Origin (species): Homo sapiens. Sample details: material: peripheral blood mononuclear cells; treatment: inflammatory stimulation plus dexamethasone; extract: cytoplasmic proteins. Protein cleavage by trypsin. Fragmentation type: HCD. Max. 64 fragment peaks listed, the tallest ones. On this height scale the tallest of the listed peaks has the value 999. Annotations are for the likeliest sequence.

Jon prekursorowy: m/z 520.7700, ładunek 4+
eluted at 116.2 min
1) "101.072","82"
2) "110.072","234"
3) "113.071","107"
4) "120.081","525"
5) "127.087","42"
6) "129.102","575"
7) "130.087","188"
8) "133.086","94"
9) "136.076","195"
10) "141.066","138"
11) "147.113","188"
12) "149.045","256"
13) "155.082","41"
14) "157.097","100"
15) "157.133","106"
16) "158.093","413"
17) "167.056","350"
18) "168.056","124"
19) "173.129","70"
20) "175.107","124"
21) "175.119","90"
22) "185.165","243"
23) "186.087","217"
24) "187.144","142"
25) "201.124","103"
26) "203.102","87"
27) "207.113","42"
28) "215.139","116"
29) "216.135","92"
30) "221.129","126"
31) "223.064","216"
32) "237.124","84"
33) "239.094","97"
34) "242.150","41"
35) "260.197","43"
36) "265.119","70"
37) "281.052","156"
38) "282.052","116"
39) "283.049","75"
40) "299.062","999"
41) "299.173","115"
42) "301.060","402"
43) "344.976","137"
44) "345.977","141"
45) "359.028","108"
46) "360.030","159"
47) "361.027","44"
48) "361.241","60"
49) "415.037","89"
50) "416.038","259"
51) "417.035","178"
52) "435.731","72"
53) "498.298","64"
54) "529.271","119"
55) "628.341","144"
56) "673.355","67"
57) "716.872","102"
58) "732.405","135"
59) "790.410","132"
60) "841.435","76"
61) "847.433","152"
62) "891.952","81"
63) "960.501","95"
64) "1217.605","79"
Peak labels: y1-H2O 129.102, imm(F) 120.081, a2 158.093, imm(H) 110.072, b2 186.087, y1-NH3 130.087, y1 147.113, y7 847.433, y5-NH3 628.341, y6 732.405, y13++ 790.410, b3 299.173, y12++ 716.872, y8 960.501, imm(Q) 101.072, y10 1217.605, y11++ 673.355, y4 498.298, y3 361.241, y2 260.197
Matches:
1. NAITTFSKEQLDSFHTLK [0.90]
PTMs: none
Calculated monoisotopic mass: 2079.0637 Da
Precursor error: -6.1 ppm
Explained intensity: 36%
Bonds covered: 13 of 17
Source protein: Toll-like receptor 2 (TLR2, O60603)
Residues: 509-526
Order not fixed by the main ion series: N1-A2, E9-Q10, S13-F14